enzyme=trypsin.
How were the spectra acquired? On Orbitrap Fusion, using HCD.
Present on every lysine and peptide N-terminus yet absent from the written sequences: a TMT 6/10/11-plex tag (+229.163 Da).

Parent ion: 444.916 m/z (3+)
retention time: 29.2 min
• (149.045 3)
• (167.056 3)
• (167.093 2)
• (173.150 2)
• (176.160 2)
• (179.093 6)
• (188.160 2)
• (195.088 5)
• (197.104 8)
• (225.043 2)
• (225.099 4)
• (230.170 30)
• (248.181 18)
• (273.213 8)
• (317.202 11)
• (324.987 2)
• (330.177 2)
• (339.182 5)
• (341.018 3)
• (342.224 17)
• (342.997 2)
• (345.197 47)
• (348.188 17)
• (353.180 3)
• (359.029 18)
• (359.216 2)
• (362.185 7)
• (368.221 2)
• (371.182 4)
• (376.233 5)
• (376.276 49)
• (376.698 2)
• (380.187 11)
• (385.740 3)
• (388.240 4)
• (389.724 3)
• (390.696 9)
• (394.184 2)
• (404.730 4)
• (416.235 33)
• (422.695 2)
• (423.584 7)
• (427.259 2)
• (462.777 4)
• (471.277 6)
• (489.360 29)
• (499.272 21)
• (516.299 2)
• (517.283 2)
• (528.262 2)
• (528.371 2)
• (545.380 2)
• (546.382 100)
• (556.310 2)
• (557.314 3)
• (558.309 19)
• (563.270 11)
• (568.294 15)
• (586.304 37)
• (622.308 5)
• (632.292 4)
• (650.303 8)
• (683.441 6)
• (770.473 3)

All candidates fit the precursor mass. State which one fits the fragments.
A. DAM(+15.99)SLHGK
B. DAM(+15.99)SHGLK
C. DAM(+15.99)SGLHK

It is B, DAM(+15.99)SHGLK. Matching the b and y ions to the spectrum gives 9 for A, 13 for B and 9 for C.

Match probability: 99%
Fragment ions:
376.276,y1+
489.360,y2+
546.382,y3+
683.441,y4+
342.224,y4++
770.473,y5+
385.740,y5++
345.197,b1+
416.235,b2+
563.270,b3+
650.303,b4+
394.184,b5++
422.695,b6++
528.371,y3-H2O+
499.272,b3-CH4SO+
586.304,b4-CH4SO+
632.292,b4-H2O+
317.202,a1+
388.240,a2+
622.308,a4+
423.584,p-CH4SO+++
167.093,HG-CO internal
195.088,HG internal
197.104,SH-CO internal
225.099,SH internal
230.170,whole tag